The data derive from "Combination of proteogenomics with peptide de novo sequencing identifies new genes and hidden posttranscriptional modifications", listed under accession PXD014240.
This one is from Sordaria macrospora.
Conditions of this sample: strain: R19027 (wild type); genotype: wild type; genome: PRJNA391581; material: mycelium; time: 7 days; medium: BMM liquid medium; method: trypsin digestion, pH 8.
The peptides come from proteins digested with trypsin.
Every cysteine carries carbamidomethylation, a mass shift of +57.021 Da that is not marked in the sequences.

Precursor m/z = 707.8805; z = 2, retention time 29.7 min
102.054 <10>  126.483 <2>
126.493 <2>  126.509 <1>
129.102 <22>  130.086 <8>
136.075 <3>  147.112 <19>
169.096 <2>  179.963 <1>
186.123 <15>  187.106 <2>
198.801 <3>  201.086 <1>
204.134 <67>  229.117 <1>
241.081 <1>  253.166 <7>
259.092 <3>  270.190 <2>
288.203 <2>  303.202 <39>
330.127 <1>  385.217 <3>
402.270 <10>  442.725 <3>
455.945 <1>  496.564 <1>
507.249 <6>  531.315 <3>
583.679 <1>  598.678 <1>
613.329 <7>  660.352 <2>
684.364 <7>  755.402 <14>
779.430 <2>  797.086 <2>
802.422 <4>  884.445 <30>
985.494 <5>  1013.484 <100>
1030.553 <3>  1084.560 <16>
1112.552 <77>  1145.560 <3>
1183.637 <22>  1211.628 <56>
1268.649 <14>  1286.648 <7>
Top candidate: IRDVEAAEEVVGK
ID confidence: 99%
Mods: none
Formula: C60H103N17O22
Matched intensity: 91%
Peaks accounted for: Imm-E 102.054, y1-H2O 129.102, y1-NH3 130.086, y1 147.112, y2-H2O 186.123, y2-NH3 187.106, int. EA 201.086, y2 204.134, int. VE 229.117, int. EE-H2O 241.081, b2-NH3 253.166, int. EE 259.092, b2 270.190, y3 303.202, int. AEE 330.127, b3 385.217, y4 402.270, b8 2+ 442.725, b9 2+ 507.249, y5 531.315, b5 613.329, y6 660.352, b6 684.364, b7 755.402, y8 802.422, b8 884.445, a9 985.494, b9 1013.484, y10 1030.553, a10 1084.560, b10 1112.552, y11 1145.560, b11 1211.628, b12 1268.649